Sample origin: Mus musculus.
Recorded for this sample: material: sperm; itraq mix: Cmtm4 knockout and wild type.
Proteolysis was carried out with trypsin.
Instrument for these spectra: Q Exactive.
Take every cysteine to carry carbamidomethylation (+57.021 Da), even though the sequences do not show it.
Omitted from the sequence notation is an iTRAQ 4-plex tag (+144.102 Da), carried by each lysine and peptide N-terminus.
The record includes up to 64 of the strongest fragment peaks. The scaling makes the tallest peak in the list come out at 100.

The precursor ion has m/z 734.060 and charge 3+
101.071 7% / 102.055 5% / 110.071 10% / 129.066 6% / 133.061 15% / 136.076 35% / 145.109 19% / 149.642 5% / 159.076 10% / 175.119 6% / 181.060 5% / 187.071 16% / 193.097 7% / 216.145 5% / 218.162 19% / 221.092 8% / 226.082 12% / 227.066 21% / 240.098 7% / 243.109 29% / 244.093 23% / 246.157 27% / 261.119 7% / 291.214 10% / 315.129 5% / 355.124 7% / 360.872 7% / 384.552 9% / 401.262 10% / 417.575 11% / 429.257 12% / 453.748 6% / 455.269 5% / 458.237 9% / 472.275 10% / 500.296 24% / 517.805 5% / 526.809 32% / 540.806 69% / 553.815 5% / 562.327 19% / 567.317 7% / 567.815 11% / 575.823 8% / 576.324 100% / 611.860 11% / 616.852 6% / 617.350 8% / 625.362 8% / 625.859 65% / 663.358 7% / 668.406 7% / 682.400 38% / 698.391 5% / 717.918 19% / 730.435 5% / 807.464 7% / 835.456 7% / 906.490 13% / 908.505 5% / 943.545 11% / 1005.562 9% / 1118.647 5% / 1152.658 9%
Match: TPDKVNHAVLAVGYGEQN 99%
Modifications: only the fixed ones; Chemical formula: C91[13C]6H154N26[15N]2O30; Matched intensity: 66%; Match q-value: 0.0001; Protein match: Pro-cathepsin H (Ctsh, P49935); Precursor neutral mass: 2199.158 Da; Order not fixed by the main ion series: P2-D3, V5-N6, V12-E16
Fragment matches:
101.071  Imm-Q
102.055  Imm-E
110.071  Imm-H
133.061  y1
136.076  Imm-Y
145.109  whole tag
159.076  int(GE-CO)
187.071  int(GE)
193.097  int(GY-CO)
218.162  a1
221.092  int(GY)
243.109  y2-H2O
244.093  y2-NH3
246.157  b1
261.119  y2
315.129  int(GEQ)
458.237  b3
472.275  b6++
540.806  b7++
567.317  b8-H2O++
567.815  b8-NH3++
576.324  b8++
616.852  b9-H2O++
617.350  b9-NH3++
625.859  b9++
682.400  b10++
698.391  int(PDKVN)
717.918  b11++
730.435  b4
835.456  int(PDKVNH)
943.545  b6